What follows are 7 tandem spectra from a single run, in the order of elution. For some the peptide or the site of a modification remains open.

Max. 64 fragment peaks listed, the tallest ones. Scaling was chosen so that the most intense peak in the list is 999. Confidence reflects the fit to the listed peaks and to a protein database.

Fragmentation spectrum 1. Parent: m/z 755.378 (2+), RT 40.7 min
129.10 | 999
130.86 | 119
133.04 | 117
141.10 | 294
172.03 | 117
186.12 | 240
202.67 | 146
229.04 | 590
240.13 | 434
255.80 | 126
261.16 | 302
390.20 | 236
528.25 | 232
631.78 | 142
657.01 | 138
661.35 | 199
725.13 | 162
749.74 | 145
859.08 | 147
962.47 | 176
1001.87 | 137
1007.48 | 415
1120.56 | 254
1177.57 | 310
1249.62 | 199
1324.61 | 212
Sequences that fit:
1. GKFNTSDVSAIEKN [0.90]
Annotated peaks: 186.12 -> b2, 261.16 -> y2, 390.20 -> y3, 661.35 -> y6, 962.47 -> y9, 1007.48 -> b10, 1120.56 -> b11, 1177.57 -> y11, 1249.62 -> b12, 1324.61 -> y12

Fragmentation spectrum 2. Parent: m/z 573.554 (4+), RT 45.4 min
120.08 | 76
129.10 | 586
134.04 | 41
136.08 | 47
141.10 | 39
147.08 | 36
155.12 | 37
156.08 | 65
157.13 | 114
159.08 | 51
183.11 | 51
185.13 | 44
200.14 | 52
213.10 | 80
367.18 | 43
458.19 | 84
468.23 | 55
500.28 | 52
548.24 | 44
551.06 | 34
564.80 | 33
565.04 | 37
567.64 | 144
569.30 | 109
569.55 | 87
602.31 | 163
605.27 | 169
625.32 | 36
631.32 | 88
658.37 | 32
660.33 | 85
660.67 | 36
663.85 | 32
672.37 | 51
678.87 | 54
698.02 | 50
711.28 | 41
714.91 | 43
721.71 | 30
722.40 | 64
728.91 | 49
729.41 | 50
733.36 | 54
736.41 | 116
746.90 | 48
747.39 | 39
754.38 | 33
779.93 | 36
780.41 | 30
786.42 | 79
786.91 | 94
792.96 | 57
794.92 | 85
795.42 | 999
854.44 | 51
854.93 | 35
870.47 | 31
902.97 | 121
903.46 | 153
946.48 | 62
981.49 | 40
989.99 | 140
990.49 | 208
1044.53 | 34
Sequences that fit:
1. KAISSPTVSRLTDTTKFTGSH[+57.0215] [0.70]
Annotated peaks: 120.08 -> imm(F), 183.11 -> b2-NH3, 200.14 -> b2, 213.10 -> y1, 367.18 -> y6++, 458.19 -> y4, 468.23 -> y8++, 569.30 -> p-NH3++++, 569.55 -> p-NH3++++ 13C, 602.31 -> y16+++, 605.27 -> y5, 631.32 -> y17+++, 660.33 -> y18+++, 678.87 -> b13++, 698.02 -> y19+++, 721.71 -> y20+++, 729.41 -> b14++, 733.36 -> y6, 754.38 -> y13++, 779.93 -> b15++, 794.92 -> y14-H2O++, 854.44 -> y15++, 902.97 -> y16++, 903.46 -> y16++ 13C, 946.48 -> y17++, 981.49 -> y18-NH3++, 989.99 -> y18++, 990.49 -> y18++ 13C

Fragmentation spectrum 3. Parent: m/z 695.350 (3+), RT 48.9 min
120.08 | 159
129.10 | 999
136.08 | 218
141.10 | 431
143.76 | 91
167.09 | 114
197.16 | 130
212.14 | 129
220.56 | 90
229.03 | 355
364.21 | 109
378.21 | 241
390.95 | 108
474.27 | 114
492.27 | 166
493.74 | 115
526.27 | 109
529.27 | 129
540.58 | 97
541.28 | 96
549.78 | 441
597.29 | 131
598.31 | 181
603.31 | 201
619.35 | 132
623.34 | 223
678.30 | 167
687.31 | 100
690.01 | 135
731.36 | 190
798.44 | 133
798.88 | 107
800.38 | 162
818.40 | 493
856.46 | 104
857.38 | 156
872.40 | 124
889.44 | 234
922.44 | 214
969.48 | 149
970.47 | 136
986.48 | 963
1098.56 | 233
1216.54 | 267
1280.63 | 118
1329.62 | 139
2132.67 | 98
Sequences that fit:
1. KIVYGH[+57.0215]LDDPASQEIERG [0.70]
Annotated peaks: 136.08 -> imm(Y), 378.21 -> b6++, 474.27 -> y4, 492.27 -> b8++, 493.74 -> y9++, 541.28 -> b9-NH3++, 549.78 -> b9++, 598.31 -> b10++, 603.31 -> y5, 731.36 -> y6, 800.38 -> y7-H2O, 818.40 -> y7, 872.40 -> y15++, 889.44 -> y8, 969.48 -> y9-NH3, 986.48 -> y9, 1098.56 -> b9, 1216.54 -> y11, 1329.62 -> y12

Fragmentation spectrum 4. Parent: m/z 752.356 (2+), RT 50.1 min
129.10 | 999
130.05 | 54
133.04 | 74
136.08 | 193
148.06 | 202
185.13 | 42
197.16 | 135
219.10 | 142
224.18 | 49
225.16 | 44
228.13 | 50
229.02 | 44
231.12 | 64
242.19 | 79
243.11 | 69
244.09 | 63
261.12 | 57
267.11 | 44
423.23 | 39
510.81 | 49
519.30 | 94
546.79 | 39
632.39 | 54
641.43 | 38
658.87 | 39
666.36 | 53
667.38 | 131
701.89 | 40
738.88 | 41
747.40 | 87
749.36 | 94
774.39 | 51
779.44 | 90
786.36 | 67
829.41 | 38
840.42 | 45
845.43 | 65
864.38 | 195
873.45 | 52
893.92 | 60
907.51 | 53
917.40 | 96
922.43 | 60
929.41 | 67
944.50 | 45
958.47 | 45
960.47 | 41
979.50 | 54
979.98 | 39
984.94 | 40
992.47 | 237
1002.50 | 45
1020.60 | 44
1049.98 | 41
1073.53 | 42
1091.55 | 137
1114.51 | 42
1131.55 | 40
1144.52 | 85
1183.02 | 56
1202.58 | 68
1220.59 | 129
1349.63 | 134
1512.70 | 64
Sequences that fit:
1. KEVD[+57.0215]EQMLNVQN [0.10]
2. KE[+57.0215]VDEQMLNVQN [0.10]
3. KEVDE[+57.0215]QMLNVQN [0.10]
Annotated peaks (first sequence): 243.11 -> y2-H2O, 244.09 -> y2-NH3, 261.12 -> y2, 786.36 -> b6, 917.40 -> b7, 1144.52 -> b9

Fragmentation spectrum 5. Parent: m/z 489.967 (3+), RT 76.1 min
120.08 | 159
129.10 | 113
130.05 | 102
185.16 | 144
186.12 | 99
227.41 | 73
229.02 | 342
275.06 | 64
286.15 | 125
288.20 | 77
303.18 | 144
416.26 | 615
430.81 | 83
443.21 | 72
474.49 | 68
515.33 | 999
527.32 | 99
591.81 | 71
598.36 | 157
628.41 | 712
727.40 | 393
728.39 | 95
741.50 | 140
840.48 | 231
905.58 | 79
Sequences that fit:
1. [+57.0215]-KVLEAELLVLRQ [0.65]
2. K[+57.0215]VLEAELLVLRQ [0.15]
3. KVLE[+57.0215]AELLVLRQ [0.05]
Source protein: Neurofilament light polypeptide (NEFL, P07196)
Annotated peaks (first sequence): 130.05 -> y1-NH3, 186.12 -> b1, 286.15 -> y2-NH3, 303.18 -> y2, 416.26 -> y3, 515.33 -> y4, 527.32 -> b4, 598.36 -> b5, 628.41 -> y5, 727.40 -> b6, 741.50 -> y6, 840.48 -> b7

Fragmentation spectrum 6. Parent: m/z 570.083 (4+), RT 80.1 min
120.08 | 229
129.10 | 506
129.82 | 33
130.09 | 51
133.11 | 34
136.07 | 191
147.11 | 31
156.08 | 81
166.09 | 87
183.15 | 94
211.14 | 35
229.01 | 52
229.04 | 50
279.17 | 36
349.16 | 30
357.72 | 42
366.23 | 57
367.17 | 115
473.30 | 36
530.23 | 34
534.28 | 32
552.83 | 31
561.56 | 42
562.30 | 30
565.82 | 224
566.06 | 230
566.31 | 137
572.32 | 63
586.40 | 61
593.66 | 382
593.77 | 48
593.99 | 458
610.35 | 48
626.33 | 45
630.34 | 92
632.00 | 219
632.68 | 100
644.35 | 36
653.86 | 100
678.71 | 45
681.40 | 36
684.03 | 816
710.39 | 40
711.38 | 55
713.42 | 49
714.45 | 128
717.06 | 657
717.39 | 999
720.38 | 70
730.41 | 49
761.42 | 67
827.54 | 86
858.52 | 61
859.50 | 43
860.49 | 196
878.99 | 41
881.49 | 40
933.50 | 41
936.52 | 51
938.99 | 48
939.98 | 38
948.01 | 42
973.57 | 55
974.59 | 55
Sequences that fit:
1. KDVRFIVLSN[+0.9840]NYLQIRGIK [0.80]
2. KDVRFIVLSNN[+0.9840]YLQIRGIK [0.20]
Source protein: Neural cell adhesion molecule 1 (NCAM1, P13591)
Annotated peaks (first sequence): 120.08 -> imm(F), 129.10 -> y1-H2O, 130.09 -> y1-NH3, 136.07 -> imm(Y), 147.11 -> y1, 552.83 -> y9++, 565.82 -> p-NH3++++, 586.40 -> y5, 610.35 -> y10++, 644.35 -> b11++, 653.86 -> y11++, 710.39 -> y12++, 714.45 -> y6, 827.54 -> y7, 858.52 -> b7, 881.49 -> y15-NH3++, 973.57 -> y8-NH3

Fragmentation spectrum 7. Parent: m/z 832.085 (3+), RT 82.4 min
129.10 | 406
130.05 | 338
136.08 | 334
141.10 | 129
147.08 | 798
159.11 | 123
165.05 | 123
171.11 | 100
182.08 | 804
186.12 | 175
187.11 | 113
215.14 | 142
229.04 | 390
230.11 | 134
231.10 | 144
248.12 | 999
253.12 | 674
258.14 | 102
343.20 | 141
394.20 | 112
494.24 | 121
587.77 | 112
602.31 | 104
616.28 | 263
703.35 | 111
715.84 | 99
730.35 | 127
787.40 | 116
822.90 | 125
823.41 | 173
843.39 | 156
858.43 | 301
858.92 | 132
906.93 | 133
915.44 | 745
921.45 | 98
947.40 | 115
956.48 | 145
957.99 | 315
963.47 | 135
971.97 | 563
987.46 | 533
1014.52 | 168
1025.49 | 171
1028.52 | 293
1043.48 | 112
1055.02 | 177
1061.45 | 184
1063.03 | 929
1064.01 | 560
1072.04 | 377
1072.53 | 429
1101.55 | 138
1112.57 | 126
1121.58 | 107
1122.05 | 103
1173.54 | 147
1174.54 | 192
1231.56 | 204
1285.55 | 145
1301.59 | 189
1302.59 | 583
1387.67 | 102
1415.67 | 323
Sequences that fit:
1. KSVTE[+57.0215]QGAELSNEERNLLSVAY [0.45]
2. K[+57.0215]SVTEQGAELSNEERNLLSVAY [0.20]
3. [+57.0215]-KSVTEQGAELSNEERNLLSVAY [0.10]
Annotated peaks (first sequence): 136.08 -> imm(Y), 182.08 -> y1, 253.12 -> y2, 258.14 -> int. SVA, 394.20 -> b7++, 494.24 -> b9++, 602.31 -> b5, 715.84 -> b13++, 787.40 -> b7, 858.43 -> b8, 906.93 -> b16-NH3++, 915.44 -> b16++, 963.47 -> b17-NH3++, 971.97 -> b17++, 987.46 -> b9, 1028.52 -> b18++, 1063.03 -> b19-H2O++, 1072.04 -> b19++, 1112.57 -> b20-H2O++, 1121.58 -> b20++

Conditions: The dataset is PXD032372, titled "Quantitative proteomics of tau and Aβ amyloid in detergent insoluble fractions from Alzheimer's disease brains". The sample is from Homo sapiens. Recorded for this sample: material: frontal cortex; clinical group: Alzheimer's disease. Proteins were digested with Lys-N. Fragment spectra were generated by HCD and measured on Orbitrap Eclipse.